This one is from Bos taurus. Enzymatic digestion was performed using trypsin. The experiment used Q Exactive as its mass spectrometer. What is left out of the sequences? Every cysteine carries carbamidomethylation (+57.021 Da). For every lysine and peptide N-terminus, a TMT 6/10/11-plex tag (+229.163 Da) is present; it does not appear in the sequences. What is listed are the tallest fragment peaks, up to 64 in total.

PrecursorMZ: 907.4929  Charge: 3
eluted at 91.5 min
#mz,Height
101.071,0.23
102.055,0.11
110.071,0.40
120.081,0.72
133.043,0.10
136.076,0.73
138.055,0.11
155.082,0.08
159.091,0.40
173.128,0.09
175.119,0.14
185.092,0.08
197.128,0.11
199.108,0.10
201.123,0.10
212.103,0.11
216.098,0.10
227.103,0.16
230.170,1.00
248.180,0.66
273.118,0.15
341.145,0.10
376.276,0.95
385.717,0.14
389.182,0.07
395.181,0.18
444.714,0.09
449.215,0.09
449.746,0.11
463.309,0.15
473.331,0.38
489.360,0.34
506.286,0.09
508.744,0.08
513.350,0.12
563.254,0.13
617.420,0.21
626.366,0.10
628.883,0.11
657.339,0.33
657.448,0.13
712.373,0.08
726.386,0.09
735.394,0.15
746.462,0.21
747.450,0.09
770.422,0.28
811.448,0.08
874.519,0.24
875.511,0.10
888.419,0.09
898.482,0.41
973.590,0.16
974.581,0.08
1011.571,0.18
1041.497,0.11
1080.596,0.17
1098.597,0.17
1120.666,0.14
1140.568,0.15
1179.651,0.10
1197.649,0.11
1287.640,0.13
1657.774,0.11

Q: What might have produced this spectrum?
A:
* PSNELQLSVGNTMFVQEQLK | 99%

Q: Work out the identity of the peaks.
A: 101.071 immonium Q; 102.055 immonium E; 120.081 immonium F; 230.170 tag ion; 273.118 int GNT; 376.276 y1; 489.360 y2; 617.420 y3; 657.339 b4; 746.462 y4; 770.422 b5; 874.519 y5; 898.482 b6; 973.590 y6; 1011.571 b7; 1080.596 b8-H2O; 1098.597 b8; 1120.666 y7; 1179.651 b9-H2O